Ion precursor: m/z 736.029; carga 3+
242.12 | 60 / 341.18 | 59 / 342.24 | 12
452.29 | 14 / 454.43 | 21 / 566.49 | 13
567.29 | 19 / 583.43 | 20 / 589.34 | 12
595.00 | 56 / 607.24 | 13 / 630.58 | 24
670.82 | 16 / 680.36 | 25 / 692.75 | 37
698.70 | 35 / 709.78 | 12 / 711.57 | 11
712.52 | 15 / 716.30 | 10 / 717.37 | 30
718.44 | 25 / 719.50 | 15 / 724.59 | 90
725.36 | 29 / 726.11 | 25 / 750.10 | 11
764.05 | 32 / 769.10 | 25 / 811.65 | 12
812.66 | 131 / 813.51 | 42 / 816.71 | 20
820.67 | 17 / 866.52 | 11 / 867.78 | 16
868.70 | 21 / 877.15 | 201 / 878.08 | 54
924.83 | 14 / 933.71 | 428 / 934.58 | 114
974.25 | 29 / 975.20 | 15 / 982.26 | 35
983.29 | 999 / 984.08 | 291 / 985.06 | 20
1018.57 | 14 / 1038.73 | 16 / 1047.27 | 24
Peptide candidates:
* IQVLESNYAGHQWIDNYR - almost certain, 99%
Theoretical neutral mass: 2205.0603 Da; Matched intensity: 63%; Neutral mass: 2205.065 Da; Residues the ladder does not order: N7-Y8, G10-W13, I14-R18
Annotation: b2 at 242.12; b3 at 341.18; b4 at 454.43; y9++ at 595.00; y10++ at 630.58; y5 at 680.36; b13++ at 764.05; y12++ at 769.10; y13++ at 812.66; y14++ at 877.15; y15++ at 933.71; y16++ at 983.29; y17++ at 1047.27

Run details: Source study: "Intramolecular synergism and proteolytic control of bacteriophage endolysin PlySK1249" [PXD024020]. Species listed for the study: Streptococcus agalactiae FSL S3-026 and Streptococcus dysgalactiae subsp. equisimilis SK1249. Proteolysis: trypsin. Low-resolution MS/MS; allow 0.5 m/z on fragment masses.